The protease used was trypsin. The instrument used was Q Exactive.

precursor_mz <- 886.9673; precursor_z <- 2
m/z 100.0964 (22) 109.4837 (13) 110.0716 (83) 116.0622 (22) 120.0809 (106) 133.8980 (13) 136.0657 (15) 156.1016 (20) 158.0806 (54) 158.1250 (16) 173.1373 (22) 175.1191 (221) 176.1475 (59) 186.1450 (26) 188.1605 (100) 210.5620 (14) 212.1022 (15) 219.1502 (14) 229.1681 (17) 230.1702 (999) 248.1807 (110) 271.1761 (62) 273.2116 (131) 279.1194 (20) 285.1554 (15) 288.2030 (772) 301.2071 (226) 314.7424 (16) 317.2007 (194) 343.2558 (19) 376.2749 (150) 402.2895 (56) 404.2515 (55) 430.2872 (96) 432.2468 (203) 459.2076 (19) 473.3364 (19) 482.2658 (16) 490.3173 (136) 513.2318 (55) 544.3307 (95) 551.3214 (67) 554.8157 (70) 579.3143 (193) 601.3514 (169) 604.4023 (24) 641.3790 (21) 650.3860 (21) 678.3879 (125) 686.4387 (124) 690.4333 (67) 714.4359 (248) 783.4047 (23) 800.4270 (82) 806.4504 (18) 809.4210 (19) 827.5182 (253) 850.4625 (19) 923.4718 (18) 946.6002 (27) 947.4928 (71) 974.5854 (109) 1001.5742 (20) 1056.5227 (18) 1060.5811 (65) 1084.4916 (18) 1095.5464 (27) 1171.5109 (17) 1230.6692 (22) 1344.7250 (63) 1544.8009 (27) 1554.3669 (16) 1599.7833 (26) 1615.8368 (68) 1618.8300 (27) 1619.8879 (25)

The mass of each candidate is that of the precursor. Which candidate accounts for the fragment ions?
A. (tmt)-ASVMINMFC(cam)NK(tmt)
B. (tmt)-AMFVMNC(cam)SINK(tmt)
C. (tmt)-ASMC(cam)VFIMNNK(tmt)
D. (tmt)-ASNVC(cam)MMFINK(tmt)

Answer: B

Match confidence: 99%
Assigned peaks: 376.2749 [y(1)], 490.3173 [y(2)], 690.4333 [y(4)], 850.4625 [y(5)], 1095.5464 [y(7)], 301.2071 [b(1)], 432.2468 [b(2)], 579.3143 [b(3)], 678.3879 [b(4)], 809.4210 [b(5)], 923.4718 [b(6)], 273.2116 [a(1)], 404.2515 [a(2)], 551.3214 [a(3)], 650.3860 [a(4)], 120.0809 [imm(F)], 230.1702 [intact tag]